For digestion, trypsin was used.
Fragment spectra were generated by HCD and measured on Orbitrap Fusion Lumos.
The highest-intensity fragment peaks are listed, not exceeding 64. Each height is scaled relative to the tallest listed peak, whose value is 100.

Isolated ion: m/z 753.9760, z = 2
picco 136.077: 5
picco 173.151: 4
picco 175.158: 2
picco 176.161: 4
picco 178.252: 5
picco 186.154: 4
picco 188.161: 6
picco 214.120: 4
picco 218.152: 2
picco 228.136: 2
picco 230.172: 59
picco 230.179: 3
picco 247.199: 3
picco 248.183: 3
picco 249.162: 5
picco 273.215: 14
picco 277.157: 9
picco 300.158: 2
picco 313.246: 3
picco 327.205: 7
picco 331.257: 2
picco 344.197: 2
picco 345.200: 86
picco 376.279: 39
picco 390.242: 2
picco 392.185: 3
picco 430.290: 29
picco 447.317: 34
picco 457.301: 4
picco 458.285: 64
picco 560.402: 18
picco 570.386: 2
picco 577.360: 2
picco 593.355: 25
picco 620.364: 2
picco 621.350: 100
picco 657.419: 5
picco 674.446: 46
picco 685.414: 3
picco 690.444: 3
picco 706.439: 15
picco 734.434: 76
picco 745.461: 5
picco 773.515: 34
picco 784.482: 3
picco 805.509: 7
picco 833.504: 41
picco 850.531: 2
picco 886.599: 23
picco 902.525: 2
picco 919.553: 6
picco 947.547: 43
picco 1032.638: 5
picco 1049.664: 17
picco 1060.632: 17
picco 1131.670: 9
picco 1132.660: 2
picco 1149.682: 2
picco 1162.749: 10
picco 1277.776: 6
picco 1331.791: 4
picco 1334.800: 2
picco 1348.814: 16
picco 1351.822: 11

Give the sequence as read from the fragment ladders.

In neutral form, the 2+ precursor at m/z 753.9760 has a mass of 1505.937 Da.

y ladder as read from the C-terminus, with water plus a proton (19.018) as the base:
y1 376.279: +357.261 = K(+229.16)
y2 447.317: +71.038 = A
y3 560.402: +113.085 = L/I
y4 674.446: +114.044 = N
y5 773.515: +99.069 = V
y6 886.599: +113.084 = L/I
y7 1049.664: +163.065 = Y
y8 1162.749: +113.085 = L/I
The whole peptide (MH+) lies 344.20 above the last y ion, matching D with the terminal +229.16

The b series is read from the N-terminus and starts from a proton (1.007):
b1 345.200: +344.193 = D with the terminal +229.16
b2 458.285: +113.085 = L/I
b3 621.350: +163.065 = Y
b4 734.434: +113.084 = L/I
b5 833.504: +99.070 = V
b6 947.547: +114.043 = N
b7 1060.632: +113.085 = L/I
b8 1131.670: +71.038 = A
From the end of the b ladder to the whole peptide (MH+, less water): 357.26 = K(+229.16)

So the match is (tmt)-DLYLVNLAK(tmt), and its mass works out to 1505.922 Da. The mass differences alone cannot distinguish L from I.

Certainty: 99%
Fragment annotation:
* 136.077 = immonium Y
* 214.120 = int(VN)
* 228.136 = int(NL)
* 230.172 = cleaved tag
* 249.162 = int(LY-CO)
* 277.157 = int(LY)
* 327.205 = int(LVN)
* 345.200 = b(1)
* 376.279 = y(1)
* 390.242 = int(LYL)
* 430.290 = a(2)
* 447.317 = y(2)
* 458.285 = b(2)
* 560.402 = y(3)
* 593.355 = a(3)
* 621.350 = b(3)
* 657.419 = y(4)-NH3
* 674.446 = y(4)
* 706.439 = a(4)
* 734.434 = b(4)
* 745.461 = prec-NH3²⁺
* 773.515 = y(5)
* 805.509 = a(5)
* 833.504 = b(5)
* 886.599 = y(6)
* 919.553 = a(6)
* 947.547 = b(6)
* 1032.638 = y(7)-NH3
* 1049.664 = y(7)
* 1060.632 = b(7)
* 1131.670 = b(8)
* 1162.749 = y(8)